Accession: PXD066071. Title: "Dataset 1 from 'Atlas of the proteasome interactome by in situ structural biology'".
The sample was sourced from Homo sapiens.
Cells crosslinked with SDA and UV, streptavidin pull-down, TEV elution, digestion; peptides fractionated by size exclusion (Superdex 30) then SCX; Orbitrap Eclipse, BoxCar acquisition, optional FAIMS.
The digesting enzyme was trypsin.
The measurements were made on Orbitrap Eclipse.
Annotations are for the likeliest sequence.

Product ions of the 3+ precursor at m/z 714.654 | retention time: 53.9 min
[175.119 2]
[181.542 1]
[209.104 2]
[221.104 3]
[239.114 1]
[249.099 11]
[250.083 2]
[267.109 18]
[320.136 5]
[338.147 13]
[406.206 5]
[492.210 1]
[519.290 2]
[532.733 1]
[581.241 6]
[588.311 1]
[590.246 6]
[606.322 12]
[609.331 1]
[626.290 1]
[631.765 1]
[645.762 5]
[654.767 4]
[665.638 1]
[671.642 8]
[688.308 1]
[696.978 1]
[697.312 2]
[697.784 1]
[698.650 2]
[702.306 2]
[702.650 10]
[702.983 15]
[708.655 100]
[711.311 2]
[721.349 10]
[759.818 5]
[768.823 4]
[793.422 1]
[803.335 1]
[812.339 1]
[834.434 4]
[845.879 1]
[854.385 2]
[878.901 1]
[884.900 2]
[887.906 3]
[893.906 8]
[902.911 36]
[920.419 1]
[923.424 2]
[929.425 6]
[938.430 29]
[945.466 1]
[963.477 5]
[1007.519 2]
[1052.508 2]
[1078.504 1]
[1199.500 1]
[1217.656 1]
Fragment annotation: -
Likeliest peptide: no peptide assigned
Neutral mass: 2140.940 Da